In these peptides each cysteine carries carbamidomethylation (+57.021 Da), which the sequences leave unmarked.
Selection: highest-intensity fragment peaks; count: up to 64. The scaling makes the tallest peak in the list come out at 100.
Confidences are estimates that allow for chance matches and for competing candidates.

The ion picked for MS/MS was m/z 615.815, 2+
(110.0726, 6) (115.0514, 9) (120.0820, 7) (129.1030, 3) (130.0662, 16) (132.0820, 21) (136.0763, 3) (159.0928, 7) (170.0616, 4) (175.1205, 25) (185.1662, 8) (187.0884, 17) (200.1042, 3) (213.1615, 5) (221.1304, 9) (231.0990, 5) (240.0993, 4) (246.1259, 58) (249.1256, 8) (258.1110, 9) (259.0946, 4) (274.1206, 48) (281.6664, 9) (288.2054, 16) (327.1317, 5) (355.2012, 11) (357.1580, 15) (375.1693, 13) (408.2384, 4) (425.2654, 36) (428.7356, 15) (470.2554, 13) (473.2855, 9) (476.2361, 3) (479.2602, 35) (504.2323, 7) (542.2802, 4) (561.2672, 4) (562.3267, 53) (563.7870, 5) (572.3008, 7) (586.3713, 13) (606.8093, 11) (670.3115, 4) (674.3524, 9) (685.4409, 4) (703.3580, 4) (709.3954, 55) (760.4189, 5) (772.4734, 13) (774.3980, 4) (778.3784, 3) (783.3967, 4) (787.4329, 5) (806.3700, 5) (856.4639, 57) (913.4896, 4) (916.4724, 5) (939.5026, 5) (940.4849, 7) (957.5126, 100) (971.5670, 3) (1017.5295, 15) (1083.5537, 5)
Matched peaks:
y1: 175.1205
y2: 288.2054
y3: 425.2654
y4: 562.3267
y4++: 281.6664
y5: 709.3954
y5++: 355.2012
y6: 856.4639
y6++: 428.7356
y7: 957.5126
y7++: 479.2602
y8++: 572.3008
b2: 274.1206
b3: 375.1693
b6: 806.3700
y3-NH3: 408.2384
y7-H2O: 939.5026
y7-NH3: 940.4849
y7-H2O++: 470.2554
y8-NH3++: 563.7870
b3-H2O: 357.1580
b4-H2O: 504.2323
a2: 246.1259
a6: 778.3784
prec-H2O++: 606.8093
internal-TF-CO: 221.1304
internal-TF: 249.1256
Imm-H: 110.0726
Imm-F: 120.0820
Imm-W: 159.0928
Best match: SWTFFHHLR
Posterior probability: 99%
Mods: none; Elemental formula: C60H79N17O12; Intensity explained: 74%; Bond coverage: 8 of 8; Observed mass: 1229.615 Da; Residues the ladder does not order: none

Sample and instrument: The sample was sourced from Homo sapiens. The method of fragmentation was HCD.